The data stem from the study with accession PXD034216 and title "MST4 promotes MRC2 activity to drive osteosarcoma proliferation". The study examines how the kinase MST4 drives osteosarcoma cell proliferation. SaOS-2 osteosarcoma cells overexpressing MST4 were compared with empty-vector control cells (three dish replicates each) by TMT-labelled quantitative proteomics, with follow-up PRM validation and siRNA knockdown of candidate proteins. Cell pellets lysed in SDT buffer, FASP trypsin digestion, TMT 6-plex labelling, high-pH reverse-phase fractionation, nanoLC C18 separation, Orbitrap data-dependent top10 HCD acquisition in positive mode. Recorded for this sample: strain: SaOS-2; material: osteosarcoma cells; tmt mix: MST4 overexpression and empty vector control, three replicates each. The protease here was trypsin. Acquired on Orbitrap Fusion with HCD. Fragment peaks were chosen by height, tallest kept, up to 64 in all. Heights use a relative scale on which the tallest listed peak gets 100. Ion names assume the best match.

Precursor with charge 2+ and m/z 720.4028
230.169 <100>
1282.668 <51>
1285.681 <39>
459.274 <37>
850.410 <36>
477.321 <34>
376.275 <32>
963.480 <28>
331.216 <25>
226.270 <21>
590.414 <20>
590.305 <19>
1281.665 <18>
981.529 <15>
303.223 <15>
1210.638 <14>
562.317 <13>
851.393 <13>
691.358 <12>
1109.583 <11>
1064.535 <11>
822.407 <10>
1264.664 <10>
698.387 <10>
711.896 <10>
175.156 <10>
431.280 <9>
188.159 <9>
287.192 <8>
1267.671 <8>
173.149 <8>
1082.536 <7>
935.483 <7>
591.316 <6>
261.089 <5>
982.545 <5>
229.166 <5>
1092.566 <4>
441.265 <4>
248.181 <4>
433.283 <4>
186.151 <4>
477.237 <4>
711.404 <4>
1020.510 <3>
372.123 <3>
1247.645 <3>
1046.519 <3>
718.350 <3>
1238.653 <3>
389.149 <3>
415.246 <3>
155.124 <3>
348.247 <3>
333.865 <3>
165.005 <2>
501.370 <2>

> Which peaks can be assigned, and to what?
intact tag 230.169; internal ME 261.089; a1 303.223; b1 331.216; y1 376.275; internal QME 389.149; a2 431.280; b2-18 441.265; b2 459.274; y2 477.321; a3 562.317; b3 590.305; y3 590.414; parent-18^2 711.404; parent-17^2 711.896; a6 935.483; b6 963.480; y6 981.529; b7-18 1046.519; b7 1064.535; y7-17 1092.566; y7 1109.583

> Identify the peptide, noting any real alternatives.
* (tmt)-TQMEMLTK(tmt)	99%

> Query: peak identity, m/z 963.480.
m/z 963.480 is b6: the first 6 residues (TQMEML), charge 1+.

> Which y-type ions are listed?
y1, y2, y3, y6 and y7.